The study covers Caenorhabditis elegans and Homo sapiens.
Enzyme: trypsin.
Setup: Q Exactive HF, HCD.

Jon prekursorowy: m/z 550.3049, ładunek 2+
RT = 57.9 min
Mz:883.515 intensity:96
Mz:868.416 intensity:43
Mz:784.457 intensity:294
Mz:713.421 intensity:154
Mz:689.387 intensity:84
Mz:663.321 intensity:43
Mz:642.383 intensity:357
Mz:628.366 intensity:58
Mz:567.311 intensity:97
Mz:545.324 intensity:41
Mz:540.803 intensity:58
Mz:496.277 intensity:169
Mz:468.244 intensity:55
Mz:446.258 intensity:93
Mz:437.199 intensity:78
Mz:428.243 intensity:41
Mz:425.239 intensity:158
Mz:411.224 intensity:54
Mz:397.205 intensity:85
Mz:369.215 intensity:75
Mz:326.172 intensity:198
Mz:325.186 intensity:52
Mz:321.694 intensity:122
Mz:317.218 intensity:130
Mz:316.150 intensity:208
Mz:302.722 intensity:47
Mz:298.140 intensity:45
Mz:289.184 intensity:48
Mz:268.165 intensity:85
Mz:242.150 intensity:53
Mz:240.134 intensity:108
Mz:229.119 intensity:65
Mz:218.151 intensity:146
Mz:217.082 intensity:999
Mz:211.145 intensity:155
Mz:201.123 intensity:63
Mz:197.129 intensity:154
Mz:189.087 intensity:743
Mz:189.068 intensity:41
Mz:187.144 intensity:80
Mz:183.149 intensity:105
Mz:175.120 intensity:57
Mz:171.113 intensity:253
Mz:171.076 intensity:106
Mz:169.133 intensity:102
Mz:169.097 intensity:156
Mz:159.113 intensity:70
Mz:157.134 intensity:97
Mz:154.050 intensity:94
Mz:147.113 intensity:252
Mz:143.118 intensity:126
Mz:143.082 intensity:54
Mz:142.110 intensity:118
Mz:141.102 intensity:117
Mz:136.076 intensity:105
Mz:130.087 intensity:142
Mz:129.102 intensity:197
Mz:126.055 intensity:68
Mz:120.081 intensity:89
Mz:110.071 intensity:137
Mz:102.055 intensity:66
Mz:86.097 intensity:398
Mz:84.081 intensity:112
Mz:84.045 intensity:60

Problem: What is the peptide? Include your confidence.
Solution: SEVAAPVEVAK
Match probability: 0.99
Other contenders: none

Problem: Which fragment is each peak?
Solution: [(217.082, "b(2)+"), (189.087, "a(2)+"), (642.383, "y(6)+"), (784.457, "y(8)+"), (171.113, "internal-VA"), (147.113, "y(1)+"), (316.150, "b(3)+"), (326.172, "internal-PVE"), (129.102, "y(1)-H2O+"), (496.277, "internal-PVEVA"), (425.239, "internal-PVEV"), (169.097, "internal-AP"), (197.129, "internal-PV"), (713.421, "y(7)+"), (218.151, "y(2)+"), (130.087, "y(1)-NH3+"), (317.218, "y(3)+"), (143.118, "internal-VA-CO"), (321.694, "y(6)++"), (141.102, "internal-AP-CO"), (84.081, "immonium K-NH3"), (240.134, "internal-AAP"), (169.133, "internal-PV-CO"), (883.515, "y(9)+"), (446.258, "y(4)+"), (268.165, "internal-APV"), (397.205, "internal-APVE"), (102.055, "immonium E"), (229.119, "internal-EV"), (201.123, "y(2)-NH3+"), (84.045, "immonium E-H2O"), (143.082, "internal-AA"), (242.150, "internal-VAA"), (298.140, "b(3)-H2O+"), (545.324, "y(5)+")]

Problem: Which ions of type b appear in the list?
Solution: b2 and b3.